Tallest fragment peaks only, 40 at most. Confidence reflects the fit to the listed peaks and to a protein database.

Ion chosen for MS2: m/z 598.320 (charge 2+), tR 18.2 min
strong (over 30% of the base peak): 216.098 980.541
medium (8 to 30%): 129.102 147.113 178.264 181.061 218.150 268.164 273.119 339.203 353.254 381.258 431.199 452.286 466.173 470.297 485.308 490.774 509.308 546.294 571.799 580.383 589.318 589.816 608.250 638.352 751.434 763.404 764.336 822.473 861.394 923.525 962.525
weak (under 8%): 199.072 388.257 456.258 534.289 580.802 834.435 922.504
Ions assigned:
mz,ion
147.113,y1
218.150,y2
509.308,y4
638.352,y5
751.434,y6
822.473,y7
923.525,y8
980.541,y9
490.774,y9^2
216.098,b2
273.119,b3
129.102,y1-H2O
962.525,y9-H2O
546.294,y10-NH3^2
199.072,b2-NH3
589.318,precursor-H2O^2
534.289,internal LEKY
589.816,precursor-H2O^2 M+1
Matches: {"SQGTALEKYAK": "99%"}
Mods: none
Chemical formula: C52H86N14O18
Matched intensity: 57%
Organism: Mus musculus
Order not fixed by the main ion series: S1-Q2, K8-Y9

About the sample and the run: The biological source of the sample is Mus musculus. Recorded for this sample: material: kidney; time: adult; extract: 80S ribosome (monosome) proteins. Proteolysis was carried out with trypsin. Instrument: Orbitrap Fusion Lumos (fragmentation by HCD).